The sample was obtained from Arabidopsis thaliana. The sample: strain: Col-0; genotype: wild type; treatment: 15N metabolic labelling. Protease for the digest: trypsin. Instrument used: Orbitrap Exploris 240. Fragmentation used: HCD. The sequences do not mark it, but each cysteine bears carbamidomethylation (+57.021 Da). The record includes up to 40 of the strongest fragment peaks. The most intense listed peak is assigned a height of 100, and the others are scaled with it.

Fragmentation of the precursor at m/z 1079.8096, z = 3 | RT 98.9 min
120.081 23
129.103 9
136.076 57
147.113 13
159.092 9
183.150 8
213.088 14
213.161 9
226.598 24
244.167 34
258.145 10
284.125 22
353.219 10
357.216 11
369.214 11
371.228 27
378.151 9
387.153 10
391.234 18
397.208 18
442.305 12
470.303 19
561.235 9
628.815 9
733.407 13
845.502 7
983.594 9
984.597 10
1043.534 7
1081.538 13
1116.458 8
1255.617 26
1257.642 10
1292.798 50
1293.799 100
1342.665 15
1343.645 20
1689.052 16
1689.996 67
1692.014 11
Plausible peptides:
  MTYYEDLAEMYVGDDVSPDFYGWVFPK (high)
Modifications: none | Formula: C152H205N29O46S2 | Theoretical neutral mass: 3236.4035 Da | Precursor error: +1.1 ppm | Explained intensity: 30% | Protein match: Geranylgeranyl diphosphate reductase, chloroplastic (CHLP, Q9CA67) | Protein's organism: Arabidopsis thaliana | Order not fixed by the main ion series: M1-E9, M10-S17, P18-D19, F20-Y21, G22-V24
Labelled peaks: 147.113 y1; 244.167 y2; 391.234 y3; 733.407 y6; 1043.534 y8; 1255.617 y10; 1116.458 b9; 129.103 y1-H2O; 378.151 b3-H2O; 387.153 VGDD internal; 120.081 immonium F; 136.076 immonium Y; 159.092 immonium W